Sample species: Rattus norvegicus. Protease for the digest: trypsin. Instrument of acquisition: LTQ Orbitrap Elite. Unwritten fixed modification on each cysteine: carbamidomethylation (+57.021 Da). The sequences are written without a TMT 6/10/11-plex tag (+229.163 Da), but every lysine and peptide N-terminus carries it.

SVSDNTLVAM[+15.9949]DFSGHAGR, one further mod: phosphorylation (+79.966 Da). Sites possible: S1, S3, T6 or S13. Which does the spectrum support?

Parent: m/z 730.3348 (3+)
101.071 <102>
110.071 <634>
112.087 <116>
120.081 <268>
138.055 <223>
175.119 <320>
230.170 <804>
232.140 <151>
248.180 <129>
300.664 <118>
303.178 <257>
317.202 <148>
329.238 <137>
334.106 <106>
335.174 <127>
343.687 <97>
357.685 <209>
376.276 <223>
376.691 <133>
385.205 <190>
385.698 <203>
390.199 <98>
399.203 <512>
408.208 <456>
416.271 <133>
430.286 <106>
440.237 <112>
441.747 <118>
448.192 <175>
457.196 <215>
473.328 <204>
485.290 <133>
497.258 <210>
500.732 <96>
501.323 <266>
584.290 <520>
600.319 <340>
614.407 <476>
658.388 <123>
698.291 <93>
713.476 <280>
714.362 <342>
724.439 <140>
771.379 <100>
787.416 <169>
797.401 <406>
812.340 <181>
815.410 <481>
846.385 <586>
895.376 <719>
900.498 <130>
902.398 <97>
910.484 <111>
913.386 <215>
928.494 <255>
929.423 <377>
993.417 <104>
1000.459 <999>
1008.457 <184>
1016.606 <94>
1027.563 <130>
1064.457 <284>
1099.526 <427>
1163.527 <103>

It is S3, and not S1, that fits b1 at 317.202 and b2 at 416.271. Placement on S3 fits b4 at 698.291 and b5 at 812.340; placement on T6 does not. On the basis of y6 at 584.290, y8 at 846.385 and y10 at 1064.457, the site that fits is S3, not S13. The site is S3, and the peptide is written SVS[+79.9663]DNTLVAM[+15.9949]DFSGHAGR.

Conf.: near certain, 99%
Peak annotations: {"Imm-H": 110.071, "Imm-R-17": 112.087, "Imm-F": 120.081, "y1": 175.119, "whole tag": 230.170, "y2": 232.140, "y3": 303.178, "b1": 317.202, "int(AM[+15.9949]D)": 334.106, "b2": 416.271, "y4": 440.237, "b3-98": 485.290, "y5": 497.258, "y6": 584.290, "b4-98": 600.319, "b4": 698.291, "b5-98": 714.362, "b5": 812.340, "b6-98": 815.410, "y8": 846.385, "b6-18": 895.376, "b6": 913.386, "b7-98": 928.494, "y9-64": 929.423, "y9": 993.417, "y10-64": 1000.459, "b7-18": 1008.457, "b8-98": 1027.563, "y10": 1064.457, "y11-64": 1099.526, "y11": 1163.527}